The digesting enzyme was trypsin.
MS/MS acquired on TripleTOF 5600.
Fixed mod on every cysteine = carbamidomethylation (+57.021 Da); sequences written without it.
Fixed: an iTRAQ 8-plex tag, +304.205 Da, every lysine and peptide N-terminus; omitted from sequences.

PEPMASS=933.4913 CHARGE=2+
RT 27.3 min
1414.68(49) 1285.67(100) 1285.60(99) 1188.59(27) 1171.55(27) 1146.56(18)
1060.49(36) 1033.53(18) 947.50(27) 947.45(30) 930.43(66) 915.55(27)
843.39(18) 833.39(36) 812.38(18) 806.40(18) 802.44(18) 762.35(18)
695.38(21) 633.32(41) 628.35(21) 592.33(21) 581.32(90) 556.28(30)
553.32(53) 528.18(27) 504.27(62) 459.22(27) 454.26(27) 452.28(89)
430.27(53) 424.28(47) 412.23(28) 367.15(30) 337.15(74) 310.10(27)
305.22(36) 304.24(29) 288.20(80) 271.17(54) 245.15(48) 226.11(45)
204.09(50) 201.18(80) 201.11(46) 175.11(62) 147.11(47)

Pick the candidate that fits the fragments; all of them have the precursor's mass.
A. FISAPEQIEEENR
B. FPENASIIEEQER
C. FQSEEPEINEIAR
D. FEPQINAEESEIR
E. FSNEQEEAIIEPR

D fits best. Totals of matched b and y ions: 3 for A, 3 for B, 2 for C, 10 for D and 2 for E.

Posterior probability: 99%
Fragment annotation:
m/z 271.17: y(2)-NH3
m/z 288.20: y(2)
m/z 424.28: a(1)
m/z 452.28: b(1)
m/z 504.27: y(4)
m/z 553.32: a(2)
m/z 581.32: b(2)
m/z 633.32: y(5)
m/z 762.35: y(6)
m/z 833.39: y(7)
m/z 930.43: y(8)-NH3
m/z 947.45: y(8)
m/z 1171.55: y(10)-NH3
m/z 1188.59: y(10)
m/z 1414.68: y(12)